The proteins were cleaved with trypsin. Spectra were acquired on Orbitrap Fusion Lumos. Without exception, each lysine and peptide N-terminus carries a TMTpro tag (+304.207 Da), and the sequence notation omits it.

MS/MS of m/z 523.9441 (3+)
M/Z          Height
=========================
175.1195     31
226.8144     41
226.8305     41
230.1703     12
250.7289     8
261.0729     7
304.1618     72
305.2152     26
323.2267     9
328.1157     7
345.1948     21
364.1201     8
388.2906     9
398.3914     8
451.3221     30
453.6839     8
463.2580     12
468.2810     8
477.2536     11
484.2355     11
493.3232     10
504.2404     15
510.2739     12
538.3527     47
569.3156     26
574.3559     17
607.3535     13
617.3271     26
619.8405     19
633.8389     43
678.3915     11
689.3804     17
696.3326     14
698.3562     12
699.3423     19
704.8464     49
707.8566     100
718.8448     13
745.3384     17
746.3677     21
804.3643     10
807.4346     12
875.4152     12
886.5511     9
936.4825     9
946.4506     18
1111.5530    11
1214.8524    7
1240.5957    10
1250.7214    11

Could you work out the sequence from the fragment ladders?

Precursor at m/z 523.9441 and 3+, hence neutral mass 1568.810 Da.

Here is the y series, read from the C-terminus and starting from water plus a proton (19.018):
y1 175.1195: +156.1017 = R
y2 304.1618: +129.0423 = E
y4 504.2404: +200.0786 = possibly A + E, or C + P (order not shown)
y5 617.3271: +113.0867 = L/I
y6 746.3677: +129.0406 = E
y7 875.4152: +129.0475 = E
y8 946.4506: +71.0354 = A
Delta mass, final y ion to intact peptide (MH+): 623.37 = possibly R + Y, after taking off the terminal +304.21 (order not shown)

These singly charged ions give only part of the sequence: (623.37 Da)AEEL(200.0786 Da)ER. I and L are not distinguished.

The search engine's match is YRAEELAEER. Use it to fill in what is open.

[TMTpro]-YR weighs 623.372, for the gap of 623.37.
AE weighs 200.080, for the gap of 200.0786.
Total: 1568.812 Da calculated, 1568.810 Da from the precursor.

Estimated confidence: 0.99
Fragment annotation:
y1 175.1195
y2 304.1618
y4 504.2404
y5 617.3271
y6 746.3677
y7 875.4152
y8 946.4506
b1 468.2810
b5(2+) 477.2536
b7(2+) 569.3156
b8(2+) 633.8389
b9(2+) 698.3562
b2-NH3 607.3535
b3-NH3 678.3915
b4-NH3 807.4346
b5-NH3 936.4825
tag ion 305.2152